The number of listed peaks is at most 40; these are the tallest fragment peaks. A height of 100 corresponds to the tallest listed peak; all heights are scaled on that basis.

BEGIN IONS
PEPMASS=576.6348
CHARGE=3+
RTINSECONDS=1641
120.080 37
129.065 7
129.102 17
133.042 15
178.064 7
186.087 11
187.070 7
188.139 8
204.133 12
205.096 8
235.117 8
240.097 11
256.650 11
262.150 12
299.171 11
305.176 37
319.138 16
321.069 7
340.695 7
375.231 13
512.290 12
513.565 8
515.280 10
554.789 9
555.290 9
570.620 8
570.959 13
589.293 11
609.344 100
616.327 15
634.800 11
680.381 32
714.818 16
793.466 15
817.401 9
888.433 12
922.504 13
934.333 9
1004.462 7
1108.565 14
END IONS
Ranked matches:
#1 QQINDKLADIEQQGK: 90%
PTMs: none; Elemental formula: C72H122N22O27; Theoretical neutral mass: 1726.8850 Da; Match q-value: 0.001; From protein: Lysosome-Related Organelle protein (lro-1, Q23179); Species: Caenorhabditis elegans; Observed mass: 1726.883 Da; Residues the ladder does not order: Q1-L7, D9-I10, E11-Q13, G14-K15
Peaks accounted for: [(129.102, "y1-H2O"), (204.133, "y2"), (240.097, "b2-NH3"), (570.959, "precursor-NH3^3+"), (589.293, "y5"), (817.401, "y7"), (888.433, "y8")]

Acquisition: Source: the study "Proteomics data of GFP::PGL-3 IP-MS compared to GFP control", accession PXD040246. Sample organism: Caenorhabditis elegans. The sample: material: embryos; treatment: heat stress (26 °C); extract: GFP-Trap immunoprecipitation. The proteins underwent trypsin digestion. Run on Orbitrap Exploris 480, fragmented with HCD.